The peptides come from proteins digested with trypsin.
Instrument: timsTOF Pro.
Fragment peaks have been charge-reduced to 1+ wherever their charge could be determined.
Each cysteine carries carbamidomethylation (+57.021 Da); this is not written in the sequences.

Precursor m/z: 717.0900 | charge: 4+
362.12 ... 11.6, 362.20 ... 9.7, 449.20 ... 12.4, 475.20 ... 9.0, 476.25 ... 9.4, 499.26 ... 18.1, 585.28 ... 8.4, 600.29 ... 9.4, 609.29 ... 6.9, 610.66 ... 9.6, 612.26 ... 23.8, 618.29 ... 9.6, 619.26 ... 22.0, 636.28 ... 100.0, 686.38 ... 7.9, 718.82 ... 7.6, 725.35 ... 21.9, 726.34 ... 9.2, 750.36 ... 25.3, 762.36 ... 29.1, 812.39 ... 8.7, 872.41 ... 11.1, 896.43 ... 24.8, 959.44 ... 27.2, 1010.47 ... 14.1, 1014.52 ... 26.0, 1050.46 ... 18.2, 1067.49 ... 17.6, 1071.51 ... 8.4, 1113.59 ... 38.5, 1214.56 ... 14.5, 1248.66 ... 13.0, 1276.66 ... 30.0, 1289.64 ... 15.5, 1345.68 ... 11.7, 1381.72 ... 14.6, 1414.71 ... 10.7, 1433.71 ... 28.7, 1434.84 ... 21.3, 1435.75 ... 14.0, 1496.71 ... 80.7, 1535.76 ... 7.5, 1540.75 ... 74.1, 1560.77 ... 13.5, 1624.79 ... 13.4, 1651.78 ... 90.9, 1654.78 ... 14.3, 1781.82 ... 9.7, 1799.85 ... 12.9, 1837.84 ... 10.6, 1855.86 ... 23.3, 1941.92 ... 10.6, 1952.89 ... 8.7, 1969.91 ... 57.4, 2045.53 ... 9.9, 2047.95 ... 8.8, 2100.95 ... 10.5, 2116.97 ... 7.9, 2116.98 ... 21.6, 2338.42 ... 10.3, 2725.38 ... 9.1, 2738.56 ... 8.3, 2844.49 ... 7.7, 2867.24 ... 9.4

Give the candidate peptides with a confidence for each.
{"FLTHIQHHVYSCQFGNFLCNSQK": 0.99}

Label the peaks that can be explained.
362.20 → y3+
499.26 → b4+
600.29 → b14+++
636.28 → y5+
762.36 → b12++
896.43 → y7+
1010.47 → y8+
1014.52 → b8+
1050.46 → y9-NH3+
1067.49 → y9+
1113.59 → b9+
1214.56 → y10+
1248.66 → a10+
1276.66 → b10+
1345.68 → b11-H2O+
1651.78 → b13+
1781.82 → b14-NH3+
1855.86 → b15+
1941.92 → a16+
1952.89 → b16-NH3+
1969.91 → b16+
2116.98 → b17+

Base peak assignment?
The peak at m/z 636.28 belongs to y5+, i.e. the last 5 residues (CNSQK), charge 1+.

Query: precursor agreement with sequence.
Error in ppm: +1.2 (calculated m/z 717.0892).

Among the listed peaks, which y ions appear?
y3, y5, y7, y8, y9 and y10.